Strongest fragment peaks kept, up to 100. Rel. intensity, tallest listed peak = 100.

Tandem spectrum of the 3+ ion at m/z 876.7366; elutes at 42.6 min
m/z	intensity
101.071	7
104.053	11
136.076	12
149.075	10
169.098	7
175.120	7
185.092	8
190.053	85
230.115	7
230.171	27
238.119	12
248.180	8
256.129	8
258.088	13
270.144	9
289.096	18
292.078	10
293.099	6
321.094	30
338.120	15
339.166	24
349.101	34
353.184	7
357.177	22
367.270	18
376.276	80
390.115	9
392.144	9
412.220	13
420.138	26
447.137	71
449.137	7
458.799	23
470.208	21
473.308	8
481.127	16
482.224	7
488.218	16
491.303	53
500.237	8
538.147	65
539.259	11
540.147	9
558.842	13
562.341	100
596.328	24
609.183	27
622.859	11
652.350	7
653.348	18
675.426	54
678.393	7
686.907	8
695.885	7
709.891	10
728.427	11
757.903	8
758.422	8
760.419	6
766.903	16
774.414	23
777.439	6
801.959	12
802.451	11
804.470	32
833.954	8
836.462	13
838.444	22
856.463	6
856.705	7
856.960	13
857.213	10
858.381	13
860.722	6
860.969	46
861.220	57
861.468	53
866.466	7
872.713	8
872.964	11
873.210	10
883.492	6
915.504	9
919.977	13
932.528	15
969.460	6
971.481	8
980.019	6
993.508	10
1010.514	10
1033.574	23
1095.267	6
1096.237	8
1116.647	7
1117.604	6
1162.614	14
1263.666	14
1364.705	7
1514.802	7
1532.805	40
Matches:
- (+42.01)-M(+15.99)MC(+57.02)GAPSATMPATTETQEIADK(+229.16) (strong, 95%)
Molecular formula: C104[13C]4H179N26[15N]O40S4; Theoretical neutral mass: 2627.1790 Da; Precursor mass error: +3.4 ppm; Explained intensity: 53%; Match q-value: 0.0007; Taxon: Rattus norvegicus; Residues whose order the peaks leave open: P6-M10, P11-A12
Interpreted peaks: {"101.071": "immonium Q", "104.053": "immonium M", "169.098": "internal AP", "185.092": "internal PS", "190.053": "b1", "230.115": "internal TQ", "230.171": "intact tag", "238.119": "internal APS-18", "256.129": "internal APS", "270.144": "internal PAT", "289.096": "internal C(+57.02)GA", "292.078": "internal MC(+57.02)", "293.099": "a2", "321.094": "b2", "349.101": "internal MC(+57.02)G", "357.177": "internal PSAT", "376.276": "y1", "420.138": "internal MC(+57.02)GA", "481.127": "b3", "488.218": "internal PSATM", "491.303": "y2", "500.237": "internal PATTE", "538.147": "b4", "562.341": "y3", "609.183": "b5", "675.426": "y4", "757.903": "y12-18^2", "766.903": "y12^2", "804.470": "y5", "915.504": "y6-17", "932.528": "y6", "1010.514": "y17^2", "1033.574": "y7", "1162.614": "y8", "1263.666": "y9", "1364.705": "y10", "1514.802": "y12-18", "1532.805": "y12"}

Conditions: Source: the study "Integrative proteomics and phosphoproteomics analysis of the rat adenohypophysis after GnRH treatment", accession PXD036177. The analysed material came from Rattus norvegicus. Recorded for this sample: material: adenohypophysis; multiplexed conditions: negative control and GnRH (gonadorelin) treated. Digest: trypsin. Measured on Q Exactive HF (HCD).